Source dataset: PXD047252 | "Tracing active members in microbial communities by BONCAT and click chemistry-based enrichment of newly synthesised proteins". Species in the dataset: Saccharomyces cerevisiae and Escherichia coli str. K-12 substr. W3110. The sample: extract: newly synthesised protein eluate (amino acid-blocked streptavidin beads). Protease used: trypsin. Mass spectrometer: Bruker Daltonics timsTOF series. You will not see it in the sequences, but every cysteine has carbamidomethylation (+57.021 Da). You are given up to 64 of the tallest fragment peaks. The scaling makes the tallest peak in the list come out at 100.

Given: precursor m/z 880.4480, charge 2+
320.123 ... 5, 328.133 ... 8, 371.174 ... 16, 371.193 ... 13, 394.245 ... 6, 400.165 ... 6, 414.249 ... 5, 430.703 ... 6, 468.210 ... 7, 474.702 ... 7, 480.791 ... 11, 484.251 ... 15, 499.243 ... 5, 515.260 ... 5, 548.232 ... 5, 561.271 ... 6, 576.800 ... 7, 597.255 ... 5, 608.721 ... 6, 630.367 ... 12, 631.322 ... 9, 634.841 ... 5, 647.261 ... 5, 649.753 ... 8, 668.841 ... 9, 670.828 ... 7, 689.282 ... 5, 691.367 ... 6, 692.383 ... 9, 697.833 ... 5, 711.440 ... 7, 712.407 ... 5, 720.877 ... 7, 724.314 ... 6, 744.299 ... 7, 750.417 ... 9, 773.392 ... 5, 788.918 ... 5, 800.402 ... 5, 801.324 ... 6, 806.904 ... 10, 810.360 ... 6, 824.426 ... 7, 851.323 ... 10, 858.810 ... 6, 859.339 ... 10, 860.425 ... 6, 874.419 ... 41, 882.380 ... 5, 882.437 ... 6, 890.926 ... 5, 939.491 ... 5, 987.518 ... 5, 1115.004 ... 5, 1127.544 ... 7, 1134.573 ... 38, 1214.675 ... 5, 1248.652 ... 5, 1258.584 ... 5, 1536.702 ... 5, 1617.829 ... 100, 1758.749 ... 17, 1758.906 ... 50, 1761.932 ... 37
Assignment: AAPCIIFIDEIDAVGR (prob. 90%)
PTMs: only the fixed ones; Elemental formula: C78H126N20O24S; Theoretical neutral mass: 1758.8975 Da; Error: -9.1 ppm; Matched intensity: 35%; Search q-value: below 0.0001; Precursor neutral mass: 1758.881 Da; Order taken from the database: P3-C4, D9-E10, I11-R16
Peak labels: 1617.829 (y14), 874.419 (y8), 1134.573 (y10), 371.174 (int PCI), 630.367 (y6), 631.322 (int PCIIF), 400.165 (b4), 987.518 (y9), 773.392 (b7), 800.402 (y14-H2O²⁺)